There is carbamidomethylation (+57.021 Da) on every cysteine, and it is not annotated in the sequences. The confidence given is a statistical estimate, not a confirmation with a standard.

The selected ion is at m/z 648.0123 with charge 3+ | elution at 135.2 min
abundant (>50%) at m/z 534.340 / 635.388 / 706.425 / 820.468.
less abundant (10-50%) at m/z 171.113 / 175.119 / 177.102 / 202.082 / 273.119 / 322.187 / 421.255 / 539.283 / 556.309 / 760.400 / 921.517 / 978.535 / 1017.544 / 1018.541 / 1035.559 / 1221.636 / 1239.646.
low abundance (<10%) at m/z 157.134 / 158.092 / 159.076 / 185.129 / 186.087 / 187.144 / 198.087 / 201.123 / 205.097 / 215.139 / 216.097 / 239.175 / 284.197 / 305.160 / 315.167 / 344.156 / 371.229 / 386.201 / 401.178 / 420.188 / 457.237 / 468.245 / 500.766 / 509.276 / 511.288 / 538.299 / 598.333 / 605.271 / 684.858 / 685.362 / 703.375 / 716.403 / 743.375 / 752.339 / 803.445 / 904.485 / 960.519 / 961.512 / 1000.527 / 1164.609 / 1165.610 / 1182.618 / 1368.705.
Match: VALSNAFGFGGTNATLVFR
Probability: 99%
Modified residues: none | Theoretical neutral mass: 1941.0108 Da | Precursor error: +2.2 ppm | Share of listed intensity explained: 94% | Backbone bonds with an ion: 16 of 18 | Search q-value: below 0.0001 | Organism: Aquifex aeolicus | Precursor neutral mass: 1941.015 Da
Annotation:
y5	635.388
y4	534.340
y7	820.468
y6	706.425
y10	1035.559
y3	421.255
b2	171.113
y2	322.187
y10-NH3	1018.541
y10-H2O	1017.544
y1	175.119
SNA internal	273.119
y9	978.535
y12-H2O	1221.636
y12	1239.646
SN internal	202.082
FG-CO internal	177.102
b6	556.309
y8	921.517
b6-NH3	539.283
b8	760.400
y9-NH3	961.512
y7-NH3	803.445
FG internal	205.097
b3	284.197
y2-NH3	305.160
y1-NH3	158.092
TN-H2O internal	198.087
TN internal	216.097
y11	1182.618
NA internal	186.087
ALSN internal	386.201
b8-NH3	743.375
GT internal	159.076
y11-NH3	1165.610
LS internal	201.123
y9-H2O	960.519
y11-H2O	1164.609
b4	371.229
b5-NH3	468.245
AL-CO internal	157.134
y13-H2O	1368.705
b7-H2O	685.362
SNAF internal	420.188
y13-H2O^2	684.858
AL internal	185.129
y10-H2O^2	509.276
b6-H2O	538.299
b7	703.375
y8-NH3	904.485
TL internal	215.139
LSN internal	315.167
GTNA internal	344.156
TL-CO internal	187.144

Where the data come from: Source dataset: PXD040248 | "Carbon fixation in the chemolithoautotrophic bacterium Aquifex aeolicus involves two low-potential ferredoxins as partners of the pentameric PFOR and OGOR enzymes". Sample from Aquifex aeolicus. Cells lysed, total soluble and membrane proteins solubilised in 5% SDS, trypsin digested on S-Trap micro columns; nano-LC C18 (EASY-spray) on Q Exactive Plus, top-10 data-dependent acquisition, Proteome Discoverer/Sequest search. The sample: strain: VF5; material: cells; medium: SME mineral medium with H2/CO2 and thiosulfate; time: late exponential phase; extract: soluble fraction. The digestion used trypsin. Peptides were fragmented with HCD.